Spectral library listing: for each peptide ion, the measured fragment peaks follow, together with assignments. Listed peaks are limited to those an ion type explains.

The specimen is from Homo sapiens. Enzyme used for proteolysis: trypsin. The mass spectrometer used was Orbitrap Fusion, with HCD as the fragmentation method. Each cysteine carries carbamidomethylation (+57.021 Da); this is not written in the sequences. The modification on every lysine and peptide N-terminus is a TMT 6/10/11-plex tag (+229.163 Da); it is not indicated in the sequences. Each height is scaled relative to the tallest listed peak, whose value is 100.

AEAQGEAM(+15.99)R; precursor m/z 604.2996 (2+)
158.093 5 y1-17
175.118 14 y1
230.169 11 tag ion
301.207 5 b1
329.193 7 y3-64
402.254 2 a2
430.249 8 b2
501.286 6 b3
572.300 100 precursor-64^2+
601.347 2 a4
629.344 8 b4
686.370 8 b5
714.352 7 y7-64
787.411 6 a6
815.406 12 b6
843.394 5 y8-64
886.443 5 b7
Probability correct: 99%

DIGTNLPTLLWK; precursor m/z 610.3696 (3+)
159.091 10 immonium W
171.112 12 internal-IG
181.097 26 internal-PT-18
199.107 12 internal-PT
230.170 33 tag ion
273.168 4 y2-17^2+
294.180 12 internal-LPT-18
312.191 8 internal-LPT
345.196 12 b1
359.248 2 y1-17
376.275 71 y1
430.287 4 a2
458.280 10 b2
515.302 13 b3
545.328 3 y2-17
562.353 81 y2
588.351 4 a4
598.337 11 b4-18
616.349 19 b4
675.440 32 y3
702.397 13 a5
712.381 7 b5-18
730.391 100 b5
788.524 9 y4
815.482 15 a6
825.467 2 b6-18
826.457 2 b6-17
843.476 45 b6
889.575 7 y5
968.613 2 y6-18
986.620 8 y6
1023.564 11 b8-18
1041.574 7 b8
Probability correct: 99%

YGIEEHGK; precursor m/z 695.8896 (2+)
136.076 2 immonium Y
230.170 100 tag ion
365.240 6 a1
376.276 23 y1
393.234 7 b1
433.297 17 y2
450.254 10 b2
535.343 4 a3
563.341 9 b3
570.355 15 y3
692.382 12 b4
699.403 9 y4
821.424 11 b5
828.445 4 y5
958.481 7 b6
998.540 8 y7
Probability correct: 99%